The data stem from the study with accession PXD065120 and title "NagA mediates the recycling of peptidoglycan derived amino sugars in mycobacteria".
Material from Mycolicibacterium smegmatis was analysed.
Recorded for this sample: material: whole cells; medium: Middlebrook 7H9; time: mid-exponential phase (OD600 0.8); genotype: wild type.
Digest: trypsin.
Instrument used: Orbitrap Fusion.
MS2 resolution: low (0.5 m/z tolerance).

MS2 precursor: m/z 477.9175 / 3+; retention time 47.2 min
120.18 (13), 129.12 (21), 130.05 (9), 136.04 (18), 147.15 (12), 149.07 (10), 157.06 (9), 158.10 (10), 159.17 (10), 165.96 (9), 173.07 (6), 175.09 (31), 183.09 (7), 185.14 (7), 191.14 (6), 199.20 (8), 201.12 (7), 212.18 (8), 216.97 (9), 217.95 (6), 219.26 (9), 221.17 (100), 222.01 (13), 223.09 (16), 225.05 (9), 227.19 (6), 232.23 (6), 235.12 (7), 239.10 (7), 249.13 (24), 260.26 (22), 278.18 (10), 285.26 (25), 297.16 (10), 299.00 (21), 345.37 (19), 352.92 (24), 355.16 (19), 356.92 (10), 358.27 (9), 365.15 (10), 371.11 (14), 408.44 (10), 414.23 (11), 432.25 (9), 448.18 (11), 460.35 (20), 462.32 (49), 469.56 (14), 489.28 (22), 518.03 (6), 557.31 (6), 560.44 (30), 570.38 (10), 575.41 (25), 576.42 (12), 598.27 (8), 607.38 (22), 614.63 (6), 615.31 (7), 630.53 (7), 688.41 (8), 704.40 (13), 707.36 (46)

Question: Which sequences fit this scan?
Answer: FHLDKSPFDAVR, probability 99%

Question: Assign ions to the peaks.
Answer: [(120.18, "F immonium"), (175.09, "y1+"), (285.26, "b2+"), (345.37, "y3+"), (352.92, "y6++"), (460.35, "y4+"), (518.03, "y9++"), (607.38, "y5+"), (704.40, "y6+")]

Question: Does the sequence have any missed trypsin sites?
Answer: 1 missed: after K5.

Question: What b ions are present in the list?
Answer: b2.

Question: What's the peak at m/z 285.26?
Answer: That's b2+ at m/z 285.26, in other words the first 2 residues (FH), charge 1+.